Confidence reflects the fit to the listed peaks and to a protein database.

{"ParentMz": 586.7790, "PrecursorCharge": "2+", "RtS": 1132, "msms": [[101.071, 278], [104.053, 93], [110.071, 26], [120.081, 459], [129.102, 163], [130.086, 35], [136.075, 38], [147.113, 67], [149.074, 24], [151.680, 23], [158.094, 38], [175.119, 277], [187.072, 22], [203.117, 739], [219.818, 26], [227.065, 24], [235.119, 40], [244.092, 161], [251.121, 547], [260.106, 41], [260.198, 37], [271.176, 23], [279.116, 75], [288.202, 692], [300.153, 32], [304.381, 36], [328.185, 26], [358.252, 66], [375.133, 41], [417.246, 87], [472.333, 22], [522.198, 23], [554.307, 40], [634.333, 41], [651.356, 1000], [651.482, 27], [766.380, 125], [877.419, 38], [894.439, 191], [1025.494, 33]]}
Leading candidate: FMQDPHEIR
Reliability: near certain, 99%
Modified residues: none
Molecular formula: C51H77N15O15S
Share of listed intensity explained: 76%
Cleavages seen: 8 of 8
Assigned peaks: 101.07 -> immonium Q, 104.05 -> immonium M, 110.07 -> immonium H, 120.08 -> immonium F, 158.09 -> y1-NH3, 175.12 -> y1, 235.12 -> int PH, 244.09 -> int QD, 251.12 -> a2, 260.11 -> int MQ, 271.18 -> y2-NH3, 279.12 -> b2, 288.20 -> y2, 375.13 -> int MQD, 417.25 -> y3, 522.20 -> b4, 554.31 -> y4, 634.33 -> y5-NH3, 651.36 -> y5, 766.38 -> y6, 877.42 -> y7-NH3, 894.44 -> y7, 1025.49 -> y8

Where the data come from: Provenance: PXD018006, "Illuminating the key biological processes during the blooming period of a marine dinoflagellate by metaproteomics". Source organism: Prorocentrum donghaiense. Recorded for this sample: material: cells (field phytoplankton); setting: coastal sea, dinoflagellate bloom area; extract: tryptic peptides, high-pH reversed-phase fraction. The peptides result from digestion with trypsin. Instrument used: Q Exactive HF. Fragmentation used: HCD.